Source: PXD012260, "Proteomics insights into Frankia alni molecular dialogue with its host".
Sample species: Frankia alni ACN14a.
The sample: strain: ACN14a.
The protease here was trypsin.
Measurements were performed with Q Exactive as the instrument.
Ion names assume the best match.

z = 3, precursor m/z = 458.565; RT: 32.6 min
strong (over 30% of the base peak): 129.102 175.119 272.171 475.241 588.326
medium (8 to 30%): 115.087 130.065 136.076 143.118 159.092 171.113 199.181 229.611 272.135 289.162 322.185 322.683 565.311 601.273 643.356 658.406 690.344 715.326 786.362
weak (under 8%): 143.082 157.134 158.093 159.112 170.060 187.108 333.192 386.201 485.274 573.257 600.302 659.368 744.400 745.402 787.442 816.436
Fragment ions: [(115.087, "a2"), (143.082, "b2"), (158.093, "y1-NH3"), (159.092, "imm(W)"), (175.119, "y1"), (229.611, "y3-NH3^2"), (272.135, "y2-NH3"), (289.162, "y2"), (386.201, "b4"), (475.241, "y3"), (485.274, "b5"), (588.326, "y4"), (600.302, "b6"), (659.368, "y5"), (715.326, "b7"), (786.362, "b8")]
Proposed peptides: {"AAKDVDDALWNR": "99%"}
Mods: none | Molecular formula: C59H92N18O20 | Calculated monoisotopic mass: 1372.6735 Da | Matched intensity: 51% | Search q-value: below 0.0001 | Protein match: ATPase involved in DNA repair (FRAAL0957, Q0RS42) | Residues: 273-284 | Protein's organism: Frankia alni | Order taken from the database: K3-D4